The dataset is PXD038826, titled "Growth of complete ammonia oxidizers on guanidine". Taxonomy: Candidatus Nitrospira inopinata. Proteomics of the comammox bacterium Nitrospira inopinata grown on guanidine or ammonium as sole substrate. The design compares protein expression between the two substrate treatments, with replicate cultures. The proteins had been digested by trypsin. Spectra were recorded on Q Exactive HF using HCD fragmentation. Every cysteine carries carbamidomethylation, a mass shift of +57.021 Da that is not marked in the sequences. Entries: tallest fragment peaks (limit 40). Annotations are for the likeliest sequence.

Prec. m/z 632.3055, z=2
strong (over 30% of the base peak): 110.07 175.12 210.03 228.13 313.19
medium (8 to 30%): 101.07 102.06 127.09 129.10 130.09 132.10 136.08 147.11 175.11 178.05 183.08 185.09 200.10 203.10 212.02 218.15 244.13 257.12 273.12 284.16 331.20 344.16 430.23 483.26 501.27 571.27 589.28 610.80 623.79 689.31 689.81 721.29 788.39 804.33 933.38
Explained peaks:
147.11 y1
218.15 y2
804.33 b6
933.38 b7
129.10 y1-18
130.09 y1-17
623.79 prec-17(2+)
101.07 imm(Q)
102.06 imm(E)
Putative peptide: (+43.01)-TREQMDELAK [favoured, 70%]; something unlisted [outside chance, 30%]